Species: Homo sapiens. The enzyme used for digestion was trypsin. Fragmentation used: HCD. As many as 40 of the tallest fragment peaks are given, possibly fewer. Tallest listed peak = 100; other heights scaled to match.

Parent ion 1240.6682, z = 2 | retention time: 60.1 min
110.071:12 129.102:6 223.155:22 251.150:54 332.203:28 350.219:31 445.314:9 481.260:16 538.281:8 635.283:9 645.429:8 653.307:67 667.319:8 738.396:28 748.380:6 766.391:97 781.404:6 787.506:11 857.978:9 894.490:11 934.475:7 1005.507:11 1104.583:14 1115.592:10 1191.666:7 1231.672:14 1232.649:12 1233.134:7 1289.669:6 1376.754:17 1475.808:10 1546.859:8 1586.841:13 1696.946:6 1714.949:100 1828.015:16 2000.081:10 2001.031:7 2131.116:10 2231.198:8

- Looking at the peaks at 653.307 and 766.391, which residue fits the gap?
  The separation is 113.084, consistent with leucine or isoleucine (L/I) at residue mass 113.084.

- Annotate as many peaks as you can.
  y4+ = 445.314; y6+ = 645.429; y8+ = 787.506; y11+ = 1191.666; y13+ = 1376.754; y14+ = 1475.808; y15+ = 1546.859; y17+ = 1714.949; y17++ = 857.978; y20+ = 2000.081; y21+ = 2131.116; y22++ = 1115.592; b2+ = 251.150; b3+ = 350.219; b4+ = 481.260; b5+ = 538.281; b6+ = 653.307; b7+ = 766.391; b9+ = 934.475; b11+ = 1104.583; b13+ = 1289.669; y1-H2O+ = 129.102; y17-H2O+ = 1696.946; b7-H2O+ = 748.380; a2+ = 223.155; a7+ = 738.396; parent-H2O++ = 1231.672; imm. H = 110.071

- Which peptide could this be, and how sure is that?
  HLVMGDIPAAVNAFQEAASLLGKK
Assignment confidence: 0.99

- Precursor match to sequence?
  Theory gives m/z 1240.6701; the error is then -1.6 ppm.

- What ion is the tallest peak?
  The ion y17+ gives the peak at m/z 1714.949; it corresponds to the last 17 residues (PAAVNAFQEAASLLGKK), charge 1+.